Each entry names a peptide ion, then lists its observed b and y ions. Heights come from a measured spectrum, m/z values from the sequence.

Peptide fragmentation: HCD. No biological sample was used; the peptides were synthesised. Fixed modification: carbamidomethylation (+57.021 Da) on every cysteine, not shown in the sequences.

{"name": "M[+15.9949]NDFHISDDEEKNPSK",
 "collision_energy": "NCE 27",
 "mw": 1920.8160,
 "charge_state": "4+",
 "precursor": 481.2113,
 "mz_array": [147.113, 234.145, 262.086, 287.171, 331.198, 351.693, 377.113, 416.214, 421.202, 445.241, 466.888, 473.727, 515.911, 524.181, 531.241, 546.209, 554.253, 573.336, 574.757, 592.267, 631.299, 661.240, 699.828, 702.378],
 "intensity_array": [436, 103, 160, 96, 343, 398, 105, 210, 61, 297, 220, 292, 646, 119, 281, 135, 559, 144, 999, 517, 628, 91, 148, 102],
 "ann": ["y1", "y2", "b2", "y5^2", "y3", "y6^2", "b3", "y7^2", "y11^3", "y4", "y12^3", "y8^2", "y13^3", "b4", "y9^2", "b9^2", "y14^3", "y5", "y10^2", "y15^3", "y11^2", "b5", "y12^2", "y6"]}

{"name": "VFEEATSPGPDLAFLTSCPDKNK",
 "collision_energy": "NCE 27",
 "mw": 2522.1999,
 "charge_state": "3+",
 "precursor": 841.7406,
 "mz_array": [247.144, 261.156, 376.187, 389.251, 505.229, 576.266, 601.330, 605.300, 677.314, 761.361, 764.346, 803.401, 831.911, 848.393, 880.438, 923.954, 949.441, 974.478, 1009.996, 1062.525, 1074.518, 1139.039, 1209.593, 1212.573, 1280.630, 1393.714, 1662.816, 1759.868],
 "intensity_array": [173, 23, 82, 32, 47, 35, 39, 14, 14, 21, 16, 54, 66, 32, 999, 364, 62, 282, 210, 39, 162, 170, 50, 24, 36, 27, 12, 20],
 "ann": ["b2", "y2", "b3", "y3", "b4", "b5", "y5", "y10^2", "b6", "y6", "b7", "y14^2", "y15^2", "y7", "y16^2", "y17^2", "y8", "y18^2", "y19^2", "y9", "y20^2", "y21^2", "y10", "y22^2", "y11", "y12", "y15", "y16"]}

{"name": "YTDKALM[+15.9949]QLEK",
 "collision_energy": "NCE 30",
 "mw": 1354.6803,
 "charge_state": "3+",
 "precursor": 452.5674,
 "mz_array": [147.113, 265.118, 276.155, 389.239, 488.778, 517.298, 546.292, 579.277, 596.816, 664.333, 777.417, 839.397, 848.455, 976.550],
 "intensity_array": [463, 111, 255, 184, 434, 148, 605, 83, 999, 269, 363, 31, 682, 82],
 "ann": ["y1", "b2", "y2", "y3", "y8^2", "y4", "y9^2", "b5", "y10^2", "y5", "y6", "b7", "y7", "y8"]}

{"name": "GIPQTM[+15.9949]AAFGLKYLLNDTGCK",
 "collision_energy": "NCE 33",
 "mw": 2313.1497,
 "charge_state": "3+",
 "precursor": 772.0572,
 "mz_array": [147.113, 171.113, 307.143, 364.165, 465.213, 542.261, 580.240, 606.308, 662.850, 691.361, 694.282, 715.344, 764.895, 800.414, 807.367, 835.932, 909.450, 920.451, 933.450, 959.974, 1024.003, 1072.529, 1083.514, 1084.529, 1211.609, 1324.693, 1381.714, 1528.783, 1599.820],
 "intensity_array": [136, 120, 123, 194, 545, 28, 132, 160, 30, 65, 275, 999, 68, 79, 502, 161, 101, 426, 181, 414, 107, 296, 566, 290, 156, 29, 89, 75, 31],
 "ann": ["y1", "b2", "y2", "y3", "y4", "y9^2", "y5", "y10^2", "y11^2", "y12^2", "y6", "b7", "y13^2", "y14^2", "y7", "y15^2", "y16^2", "y8", "b9", "y17^2", "y18^2", "y19^2", "y9", "b20^2", "y10", "y11", "y12", "y13", "y14"]}

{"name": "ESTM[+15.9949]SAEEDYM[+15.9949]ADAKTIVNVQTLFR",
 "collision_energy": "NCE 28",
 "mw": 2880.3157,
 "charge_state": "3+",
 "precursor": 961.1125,
 "mz_array": [175.119, 318.130, 322.187, 465.165, 536.319, 659.896, 664.378, 695.414, 763.446, 788.446, 861.964, 877.489, 943.496, 976.557, 1001.009, 1065.530, 1089.641, 1130.052, 1165.570, 1190.689, 1209.086, 1282.604, 1318.784, 1389.821, 1575.885],
 "intensity_array": [252, 148, 144, 87, 115, 129, 323, 116, 188, 125, 161, 561, 341, 793, 449, 665, 430, 955, 558, 770, 999, 174, 207, 222, 100],
 "ann": ["y1", "b3", "y2", "b4", "y4", "y11^2", "y5", "y12^2", "y6", "y14^2", "y15^2", "y7", "y16^2", "y8", "y17^2", "y18^2", "y9", "y19^2", "y20^2", "y10", "y21^2", "y22^2", "y11", "y12", "y14"]}

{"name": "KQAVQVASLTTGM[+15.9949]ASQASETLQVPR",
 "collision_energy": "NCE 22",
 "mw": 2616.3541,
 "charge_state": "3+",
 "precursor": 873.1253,
 "mz_array": [175.119, 272.172, 328.198, 371.240, 427.266, 499.299, 513.801, 555.325, 564.804, 592.835, 608.320, 612.383, 643.839, 654.393, 666.353, 701.872, 713.430, 717.356, 725.430, 745.388, 745.867, 796.391, 809.417, 812.462, 842.473, 844.935, 888.451, 903.457, 925.547, 929.505, 946.973, 952.973, 982.491, 1000.542, 1003.497, 1026.594, 1060.039, 1124.068, 1127.642, 1128.601, 1173.602, 1184.663, 1215.633, 1286.670, 1331.699, 1402.736, 1433.705, 1489.768, 1490.727],
 "intensity_array": [26, 999, 17, 363, 69, 225, 16, 77, 35, 22, 33, 129, 28, 105, 109, 141, 161, 31, 99, 99, 95, 57, 139, 48, 124, 309, 45, 20, 110, 436, 16, 70, 31, 313, 60, 67, 44, 116, 31, 143, 247, 28, 141, 50, 36, 54, 15, 25, 32],
 "ann": ["y1", "y2", "b3", "y3", "b4", "y4", "b10^2", "b5", "y10^2", "b12^2", "y11^2", "y5", "y12^2", "b6", "b13^2", "b14^2", "y6", "y13^2", "b7", "b15^2", "y14^2", "y15^2", "b16^2", "b8", "y7", "b17^2", "b18^2", "y17^2", "b9", "y8", "y18^2", "b19^2", "y19^2", "y9", "b20^2", "b10", "b21^2", "b22^2", "b11", "y10", "b23^2", "b12", "y11", "y12", "b13", "b14", "y13", "b15", "y14"]}

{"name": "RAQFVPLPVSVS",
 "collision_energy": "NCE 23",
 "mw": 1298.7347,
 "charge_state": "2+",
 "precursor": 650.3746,
 "mz_array": [205.118, 292.150, 350.200, 406.742, 455.269, 488.271, 504.803, 548.319, 602.341, 698.408, 812.478, 1008.599, 1095.631],
 "intensity_array": [160, 171, 65, 103, 447, 412, 448, 413, 529, 262, 999, 383, 225],
 "ann": ["y2", "y3", "b6^2", "b7^2", "b8^2", "y5", "b9^2", "b10^2", "b5", "y7", "b7", "b9", "b10"]}